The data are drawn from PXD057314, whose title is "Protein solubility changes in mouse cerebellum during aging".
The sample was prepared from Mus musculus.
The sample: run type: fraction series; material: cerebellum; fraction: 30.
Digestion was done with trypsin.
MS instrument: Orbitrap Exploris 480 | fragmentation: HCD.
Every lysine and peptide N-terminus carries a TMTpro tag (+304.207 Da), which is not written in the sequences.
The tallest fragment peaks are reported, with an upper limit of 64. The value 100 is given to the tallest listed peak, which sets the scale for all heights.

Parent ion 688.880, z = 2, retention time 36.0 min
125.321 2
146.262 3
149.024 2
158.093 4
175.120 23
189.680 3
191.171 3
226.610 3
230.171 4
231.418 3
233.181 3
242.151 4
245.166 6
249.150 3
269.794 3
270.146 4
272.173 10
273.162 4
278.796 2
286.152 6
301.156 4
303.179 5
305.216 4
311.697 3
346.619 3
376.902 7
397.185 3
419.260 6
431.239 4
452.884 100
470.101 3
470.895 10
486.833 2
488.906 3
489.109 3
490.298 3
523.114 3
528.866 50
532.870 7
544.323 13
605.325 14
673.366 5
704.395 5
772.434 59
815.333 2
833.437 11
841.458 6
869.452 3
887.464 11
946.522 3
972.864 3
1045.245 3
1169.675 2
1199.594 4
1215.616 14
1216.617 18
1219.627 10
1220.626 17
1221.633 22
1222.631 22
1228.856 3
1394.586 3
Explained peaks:
175.120,y1
303.179,y2
431.239,y3
544.323,y4
673.366,y5
772.434,y6
887.464,y7
419.260,b1
490.298,b2
605.325,b3
704.395,b4
833.437,b5
946.522,b6
158.093,y1-NH3
286.152,y2-NH3
869.452,y7-H2O
305.216,tag ion
Candidates, best first:
1) NADVELQQR (0.99)
Theoretical neutral mass: 1375.7380 Da; Bond coverage: 8 of 8; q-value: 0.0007; Stretches of unproven order: none